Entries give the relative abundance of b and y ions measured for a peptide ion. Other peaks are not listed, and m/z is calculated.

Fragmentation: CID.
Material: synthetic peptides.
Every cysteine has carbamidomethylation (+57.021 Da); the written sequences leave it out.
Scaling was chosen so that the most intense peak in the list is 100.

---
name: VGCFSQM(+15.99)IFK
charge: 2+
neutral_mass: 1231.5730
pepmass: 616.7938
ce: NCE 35
ions:
  - [294.181, 18, "y2"]
  - [317.128, 27, "b3"]
  - [407.265, 10, "y3"]
  - [458.733, 2, "y7^2"]
  - [464.196, 8, "b4"]
  - [538.749, 100, "y8^2"]
  - [551.228, 3, "b5"]
  - [554.301, 13, "y4"]
  - [567.260, 29, "y9^2"]
  - [679.287, 3, "b6"]
  - [682.359, 17, "y5"]
  - [769.391, 63, "y6"]
  - [826.322, 6, "b7"]
  - [916.460, 62, "y7"]
  - [939.406, 21, "b8"]
  - [1076.490, 4, "y8"]
  - [1086.475, 26, "b9"]
  - [1133.512, 8, "y9"]

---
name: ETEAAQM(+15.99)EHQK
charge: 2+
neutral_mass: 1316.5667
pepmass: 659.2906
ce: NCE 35
ions:
  - [231.098, 4, "b2"]
  - [275.171, 15, "y2"]
  - [360.140, 12, "b3"]
  - [412.230, 54, "y3"]
  - [444.206, 19, "y7^2"]
  - [479.724, 69, "y8^2"]
  - [502.214, 19, "b5"]
  - [522.209, 8, "b9^2"]
  - [541.273, 35, "y4"]
  - [544.245, 69, "y9^2"]
  - [586.238, 8, "b10^2"]
  - [594.769, 50, "y10^2"]
  - [688.308, 77, "y5"]
  - [777.308, 4, "b7"]
  - [816.367, 92, "y6"]
  - [887.404, 100, "y7"]
  - [906.351, 8, "b8"]
  - [958.441, 54, "y8"]
  - [1043.410, 38, "b9"]
  - [1087.484, 19, "y9"]
  - [1171.468, 35, "b10"]

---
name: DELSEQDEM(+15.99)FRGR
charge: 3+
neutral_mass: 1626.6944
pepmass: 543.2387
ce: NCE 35
ions:
  - [245.077, 23, "b2"]
  - [358.161, 9, "b3"]
  - [406.198, 2, "y6^2"]
  - [445.193, 3, "b4"]
  - [463.711, 4, "y7^2"]
  - [527.740, 5, "y8^2"]
  - [592.262, 18, "y9^2"]
  - [635.778, 85, "y10^2"]
  - [692.320, 100, "y11^2"]

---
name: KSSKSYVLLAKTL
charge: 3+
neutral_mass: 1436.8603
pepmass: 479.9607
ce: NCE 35
ions:
  - [181.126, 1, "y3^2"]
  - [216.134, 5, "b2"]
  - [233.150, 19, "y2"]
  - [273.186, 11, "y5^2"]
  - [303.166, 4, "b3"]
  - [329.729, 18, "y6^2"]
  - [341.182, 8, "b6^2"]
  - [361.245, 14, "y3"]
  - [379.263, 8, "y7^2"]
  - [390.716, 51, "b7^2"]
  - [431.261, 21, "b4"]
  - [432.282, 83, "y4"]
  - [447.258, 45, "b8^2"]
  - [460.794, 3, "y8^2"]
  - [503.800, 33, "b9^2"]
  - [504.310, 14, "y9^2"]
  - [518.293, 7, "b5"]
  - [539.319, 20, "b10^2"]
  - [545.366, 100, "y5"]
  - [568.358, 15, "y10^2"]
  - [603.366, 54, "b11^2"]
  - [611.874, 10, "y11^2"]
  - [653.890, 23, "b12^2"]
  - [655.390, 85, "y12^2"]
  - [658.450, 82, "y6"]
  - [681.357, 12, "b6"]
  - [757.518, 8, "y7"]
  - [780.425, 23, "b7"]
  - [893.509, 10, "b8"]
  - [1006.593, 5, "b9"]
  - [1007.614, 3, "y9"]
  - [1077.630, 13, "b10"]

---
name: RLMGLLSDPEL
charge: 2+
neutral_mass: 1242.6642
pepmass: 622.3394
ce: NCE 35
ions:
  - [261.145, 2, "y2"]
  - [270.192, 3, "b2"]
  - [358.197, 83, "y3"]
  - [401.233, 5, "b3"]
  - [443.744, 2, "b8^2"]
  - [458.254, 3, "b4"]
  - [473.224, 19, "y4"]
  - [492.271, 8, "b9^2"]
  - [556.792, 74, "b10^2"]
  - [560.256, 28, "y5"]
  - [571.338, 36, "b5"]
  - [673.340, 24, "y6"]
  - [684.423, 50, "b6"]
  - [771.455, 25, "b7"]
  - [786.424, 2, "y7"]
  - [843.446, 4, "y8"]
  - [886.482, 100, "b8"]
  - [974.486, 3, "y9"]
  - [983.534, 4, "b9"]
  - [1112.577, 12, "b10"]

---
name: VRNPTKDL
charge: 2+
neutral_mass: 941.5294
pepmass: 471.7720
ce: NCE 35
ions:
  - [247.129, 10, "y2"]
  - [256.177, 3, "b2"]
  - [348.711, 5, "b6^2"]
  - [370.220, 9, "b3"]
  - [375.224, 8, "y3"]
  - [406.225, 100, "b7^2"]
  - [422.238, 2, "y7^2"]
  - [568.320, 31, "b5"]
  - [573.324, 4, "y5"]
  - [687.367, 3, "y6"]
  - [696.415, 25, "b6"]

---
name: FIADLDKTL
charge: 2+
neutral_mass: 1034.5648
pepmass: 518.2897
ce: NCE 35
ions:
  - [233.150, 49, "y2"]
  - [261.160, 34, "b2"]
  - [332.197, 7, "b3"]
  - [361.245, 3, "y3"]
  - [444.755, 2, "y8^2"]
  - [447.224, 7, "b4"]
  - [452.742, 8, "b8^2"]
  - [476.271, 10, "y4"]
  - [560.308, 6, "b5"]
  - [589.356, 9, "y5"]
  - [675.335, 4, "b6"]
  - [704.383, 14, "y6"]
  - [775.420, 100, "y7"]
  - [803.430, 11, "b7"]
  - [888.504, 2, "y8"]
  - [904.477, 21, "b8"]

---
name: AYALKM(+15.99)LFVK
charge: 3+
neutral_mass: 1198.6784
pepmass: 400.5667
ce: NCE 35
ions:
  - [197.128, 1, "y3^2"]
  - [235.108, 9, "b2"]
  - [253.670, 1, "y4^2"]
  - [306.145, 1, "b3"]
  - [391.236, 4, "y6^2"]
  - [447.778, 7, "y7^2"]
  - [483.296, 100, "y8^2"]
  - [564.828, 9, "y9^2"]

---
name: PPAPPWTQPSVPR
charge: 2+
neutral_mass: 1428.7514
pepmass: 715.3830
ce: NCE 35
ions:
  - [266.150, 5, "b3"]
  - [272.172, 2, "y2"]
  - [363.203, 2, "b4"]
  - [534.285, 5, "y9^2"]
  - [555.325, 10, "y5"]
  - [582.812, 100, "y10^2"]
  - [618.330, 4, "y11^2"]
  - [646.335, 2, "b6"]
  - [666.857, 6, "y12^2"]
  - [683.383, 4, "y6"]
  - [747.382, 1, "b7"]
  - [784.431, 5, "y7"]
  - [875.441, 3, "b8"]
  - [970.510, 3, "y8"]
  - [1067.563, 16, "y9"]
  - [1158.594, 4, "b11"]
  - [1164.616, 26, "y10"]
  - [1235.653, 8, "y11"]
  - [1332.706, 2, "y12"]

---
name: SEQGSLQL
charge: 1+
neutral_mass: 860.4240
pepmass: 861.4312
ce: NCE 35
ions:
  - [260.160, 2, "y2"]
  - [345.140, 5, "b3"]
  - [373.245, 4, "y3"]
  - [402.162, 3, "b4"]
  - [460.277, 2, "y4"]
  - [489.194, 10, "b5"]
  - [517.298, 9, "y5"]
  - [602.278, 69, "b6"]
  - [645.357, 55, "y6"]
  - [730.337, 100, "b7"]

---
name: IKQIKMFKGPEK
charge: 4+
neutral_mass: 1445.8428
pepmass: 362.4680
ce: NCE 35
ions:
  - [147.113, 6, "y1"]
  - [185.626, 3, "b3^2"]
  - [187.108, 5, "y3^2"]
  - [215.618, 12, "y4^2"]
  - [242.186, 4, "b2"]
  - [276.155, 3, "y2"]
  - [279.666, 3, "y5^2"]
  - [297.182, 2, "b7^3"]
  - [306.216, 3, "b5^2"]
  - [322.181, 2, "y8^3"]
  - [339.881, 8, "b8^3"]
  - [353.200, 17, "y6^2"]
  - [370.245, 3, "b3"]
  - [371.736, 1, "b6^2"]
  - [373.208, 5, "y3"]
  - [391.239, 3, "b10^3"]
  - [402.562, 5, "y10^3"]
  - [418.720, 19, "y7^2"]
  - [430.230, 22, "y4"]
  - [434.253, 7, "b11^3"]
  - [445.270, 100, "b7^2"]
  - [482.768, 1, "y8^2"]
  - [483.329, 5, "b4"]
  - [509.318, 10, "b8^2"]
  - [539.310, 4, "y9^2"]
  - [558.325, 3, "y5"]
  - [586.355, 3, "b10^2"]
  - [603.339, 8, "y10^2"]
  - [611.424, 2, "b5"]
  - [705.393, 3, "y6"]